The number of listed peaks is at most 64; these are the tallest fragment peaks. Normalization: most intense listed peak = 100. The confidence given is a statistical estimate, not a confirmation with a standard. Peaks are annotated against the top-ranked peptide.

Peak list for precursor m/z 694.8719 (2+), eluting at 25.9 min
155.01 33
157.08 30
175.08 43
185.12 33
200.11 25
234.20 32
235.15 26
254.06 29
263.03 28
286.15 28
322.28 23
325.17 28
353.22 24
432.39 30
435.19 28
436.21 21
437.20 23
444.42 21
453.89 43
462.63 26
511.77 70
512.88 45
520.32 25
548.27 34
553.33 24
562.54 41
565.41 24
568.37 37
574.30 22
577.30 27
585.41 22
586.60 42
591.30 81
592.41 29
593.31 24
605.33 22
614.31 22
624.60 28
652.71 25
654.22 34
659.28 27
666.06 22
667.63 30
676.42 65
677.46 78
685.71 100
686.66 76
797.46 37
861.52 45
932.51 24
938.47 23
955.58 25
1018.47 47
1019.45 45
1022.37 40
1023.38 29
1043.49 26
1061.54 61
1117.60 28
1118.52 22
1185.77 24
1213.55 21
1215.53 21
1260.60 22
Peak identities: b2+ at 200.11, y2+ at 234.20, b5-NH3+ at 568.37, b5+ at 585.41, y6+ at 676.42, prec-H2O++ at 685.71, b9-NH3+ at 938.47, b9+ at 955.58, y10-H2O+ at 1043.49, y10+ at 1061.54, y12+ at 1260.60
Sequences that fit:
- KAQQEAGLESLSK: likely, 70%
- ERFDGAVVLEPR as its M+1 isotope: long shot, 5%
Observed mass: 1387.729 Da

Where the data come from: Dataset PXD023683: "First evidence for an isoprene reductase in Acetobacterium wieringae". The sample: organism: enrichment culture (Acetobacterium wieringae and Comamonas sp.); material: cells; medium: H2/bicarbonate minimal medium; treatment: no isoprene; time: 10 days. The proteins underwent trypsin digestion. Peptides were fragmented with HCD and the spectra were recorded on Orbitrap Fusion Lumos. Fragment m/z values are accurate only to about 0.5.